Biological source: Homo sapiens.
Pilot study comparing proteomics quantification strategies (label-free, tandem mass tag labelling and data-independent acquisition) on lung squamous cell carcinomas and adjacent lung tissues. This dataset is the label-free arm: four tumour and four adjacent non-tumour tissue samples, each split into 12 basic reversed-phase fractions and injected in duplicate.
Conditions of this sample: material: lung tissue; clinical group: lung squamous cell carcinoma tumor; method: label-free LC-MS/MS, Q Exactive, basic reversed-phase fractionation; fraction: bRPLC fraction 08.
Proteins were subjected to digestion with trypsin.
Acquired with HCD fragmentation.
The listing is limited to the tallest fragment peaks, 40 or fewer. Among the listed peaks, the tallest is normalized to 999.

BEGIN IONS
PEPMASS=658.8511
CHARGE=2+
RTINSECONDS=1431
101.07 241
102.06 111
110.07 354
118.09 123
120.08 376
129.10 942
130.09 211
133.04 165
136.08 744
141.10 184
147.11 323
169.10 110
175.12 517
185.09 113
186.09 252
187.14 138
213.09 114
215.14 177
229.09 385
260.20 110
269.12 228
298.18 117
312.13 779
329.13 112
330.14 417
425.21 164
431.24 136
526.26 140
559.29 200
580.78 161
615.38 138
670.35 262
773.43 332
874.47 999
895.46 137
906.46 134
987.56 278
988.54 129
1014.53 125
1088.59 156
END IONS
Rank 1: [Carbamyl]-GQTLTLTQQQR
ID confidence: 99%
Mods: carbamylation on the N-terminus
Matched intensity: 46%
Backbone bonds with an ion: 8 of 10
Protein: Calcium-transporting ATPase type 2C member 1 (ATP2C1, P98194)
Protein positions: 497-507
Organism: Homo sapiens
Precursor neutral mass: 1315.688 Da
Identified fragments:
  175.12 y1
  431.24 y3
  559.29 y4
  773.43 y6
  874.47 y7
  987.56 y8
  229.09 b2
  330.14 b3
  1014.53 b9
  312.13 b3-H2O
  425.21 b4-H2O
  526.26 b5-H2O
  187.14 int(TL-CO)
  215.14 int(TL)
  101.07 imm. Q